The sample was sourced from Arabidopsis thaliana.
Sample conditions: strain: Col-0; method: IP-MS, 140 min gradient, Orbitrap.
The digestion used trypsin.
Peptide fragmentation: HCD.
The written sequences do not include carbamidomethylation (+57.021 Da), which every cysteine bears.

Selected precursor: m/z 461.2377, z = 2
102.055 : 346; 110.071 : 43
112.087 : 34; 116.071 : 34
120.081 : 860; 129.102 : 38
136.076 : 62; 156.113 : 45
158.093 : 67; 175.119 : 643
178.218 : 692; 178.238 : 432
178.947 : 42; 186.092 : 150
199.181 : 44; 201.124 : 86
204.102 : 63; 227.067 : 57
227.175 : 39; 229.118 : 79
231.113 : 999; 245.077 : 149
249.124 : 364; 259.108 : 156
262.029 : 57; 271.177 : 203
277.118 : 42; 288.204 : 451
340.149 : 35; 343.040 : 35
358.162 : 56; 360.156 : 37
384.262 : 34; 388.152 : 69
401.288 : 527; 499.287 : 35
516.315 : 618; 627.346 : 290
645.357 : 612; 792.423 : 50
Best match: EFEDILR - 0.99
Modifications: none | Calculated mass: 920.4603 Da | Intensity explained: 69% | Cleavages seen: 6 of 6 | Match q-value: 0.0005 | Measured neutral mass: 920.461 Da | Order not shown by the fragments: none
Labelled peaks:
102.055: a1
112.087: R-NH3 immonium
120.081: F immonium
158.093: y1-NH3
175.119: y1
199.181: int(IL-CO)
201.124: int(DI-CO)
227.067: int(ED-H2O)
227.175: int(IL)
229.118: int(DI)
245.077: int(ED)
249.124: a2
259.108: b2-H2O
271.177: y2-NH3
277.118: b2
288.204: y2
340.149: int(EDI-H2O)
358.162: int(EDI)
384.262: y3-NH3
388.152: b3-H2O
401.288: y3
499.287: y4-NH3
516.315: y4
627.346: y5-H2O
645.357: y5
792.423: y6